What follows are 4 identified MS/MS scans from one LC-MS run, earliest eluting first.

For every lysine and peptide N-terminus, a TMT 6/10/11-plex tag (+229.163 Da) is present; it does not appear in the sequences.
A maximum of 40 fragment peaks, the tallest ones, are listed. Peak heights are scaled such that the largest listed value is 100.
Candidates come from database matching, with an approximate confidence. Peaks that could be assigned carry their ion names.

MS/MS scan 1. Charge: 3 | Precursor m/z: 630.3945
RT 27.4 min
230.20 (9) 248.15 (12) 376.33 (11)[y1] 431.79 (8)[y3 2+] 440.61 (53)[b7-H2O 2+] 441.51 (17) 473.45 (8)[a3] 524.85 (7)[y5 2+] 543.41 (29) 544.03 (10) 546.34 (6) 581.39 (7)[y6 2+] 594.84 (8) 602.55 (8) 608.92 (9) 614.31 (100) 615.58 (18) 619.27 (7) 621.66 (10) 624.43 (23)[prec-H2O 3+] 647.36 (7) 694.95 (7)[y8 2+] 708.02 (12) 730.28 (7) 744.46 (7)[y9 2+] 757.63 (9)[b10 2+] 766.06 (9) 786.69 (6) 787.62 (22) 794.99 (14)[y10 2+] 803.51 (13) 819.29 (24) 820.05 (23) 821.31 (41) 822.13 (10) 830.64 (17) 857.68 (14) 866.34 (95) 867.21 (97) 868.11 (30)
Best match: ATVNLLGEEKK - 85%
Share of listed intensity explained: 19%
Bonds covered: 7 of 10
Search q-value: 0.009
Order not fixed by the main ion series: N4-L5, G7-E8, E9-K10

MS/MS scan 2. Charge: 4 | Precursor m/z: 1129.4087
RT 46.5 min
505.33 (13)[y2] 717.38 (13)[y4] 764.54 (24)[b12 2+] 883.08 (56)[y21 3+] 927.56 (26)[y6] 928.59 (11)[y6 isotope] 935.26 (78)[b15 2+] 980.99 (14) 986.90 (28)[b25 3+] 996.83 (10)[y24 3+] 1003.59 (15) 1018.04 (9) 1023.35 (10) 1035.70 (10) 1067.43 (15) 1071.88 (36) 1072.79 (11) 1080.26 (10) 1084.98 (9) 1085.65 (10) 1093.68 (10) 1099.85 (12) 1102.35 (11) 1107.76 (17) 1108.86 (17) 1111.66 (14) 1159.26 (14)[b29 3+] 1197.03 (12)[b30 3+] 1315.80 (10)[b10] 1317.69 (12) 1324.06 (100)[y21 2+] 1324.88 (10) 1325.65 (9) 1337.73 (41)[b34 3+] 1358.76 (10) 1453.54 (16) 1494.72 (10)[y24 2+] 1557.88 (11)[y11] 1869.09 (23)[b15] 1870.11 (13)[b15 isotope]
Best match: NVFIIGATNRPDIIDPAILRPGRLDQLIYIPLPDEK - 90%
Share of listed intensity explained: 63%
Bonds covered: 8 of 35
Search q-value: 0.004
Order not fixed by the main ion series: N1-R10, P11-D12, I13-D15, P16-D25, Q26-Y29, P31-L32, P33-D34, E35-K36

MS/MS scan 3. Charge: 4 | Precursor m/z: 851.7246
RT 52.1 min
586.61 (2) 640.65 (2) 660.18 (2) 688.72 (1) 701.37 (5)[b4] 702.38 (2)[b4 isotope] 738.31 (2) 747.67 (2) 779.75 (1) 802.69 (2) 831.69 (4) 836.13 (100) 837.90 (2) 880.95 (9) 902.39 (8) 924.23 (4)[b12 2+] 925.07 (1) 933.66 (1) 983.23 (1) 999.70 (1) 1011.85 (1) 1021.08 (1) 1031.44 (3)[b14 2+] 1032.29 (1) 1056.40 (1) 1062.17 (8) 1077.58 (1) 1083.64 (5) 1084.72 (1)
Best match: DIQDLKFGVEQDVDM[Oxidation]VFASFIRK - 90%
Share of listed intensity explained: 8%
Bonds covered: 3 of 22
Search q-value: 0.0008
Order not fixed by the main ion series: D1-D4, L5-D12, V13-D14, M15-K23

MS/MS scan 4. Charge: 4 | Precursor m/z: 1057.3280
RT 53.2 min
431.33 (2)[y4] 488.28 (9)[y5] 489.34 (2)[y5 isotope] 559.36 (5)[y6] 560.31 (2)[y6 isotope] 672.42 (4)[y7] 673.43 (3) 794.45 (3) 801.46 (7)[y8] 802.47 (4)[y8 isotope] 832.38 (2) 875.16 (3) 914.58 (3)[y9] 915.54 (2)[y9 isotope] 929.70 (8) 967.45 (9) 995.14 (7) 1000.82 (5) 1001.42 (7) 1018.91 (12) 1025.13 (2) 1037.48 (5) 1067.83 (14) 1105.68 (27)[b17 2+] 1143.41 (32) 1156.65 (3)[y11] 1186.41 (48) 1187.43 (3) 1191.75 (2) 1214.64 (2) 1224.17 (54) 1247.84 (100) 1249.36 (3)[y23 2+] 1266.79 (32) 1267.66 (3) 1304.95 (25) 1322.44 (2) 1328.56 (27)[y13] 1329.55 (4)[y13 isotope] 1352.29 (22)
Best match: KGNYAERVGAGAPVYM[Oxidation]AAVLEYLTAEILELAGNAAR - 90%
Share of listed intensity explained: 21%
Bonds covered: 10 of 35
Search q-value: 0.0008
Order not fixed by the main ion series: K1-P13, V14-A17, A18-L23, T24-A25, E26-I27, N33-R36

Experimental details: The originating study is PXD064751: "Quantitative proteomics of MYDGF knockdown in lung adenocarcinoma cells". Sample species: Homo sapiens. Enzymatic digestion was performed using trypsin. Fragmentation was carried out by CID, with Orbitrap Fusion Lumos as the instrument. Fragment m/z values are accurate only to about 0.5.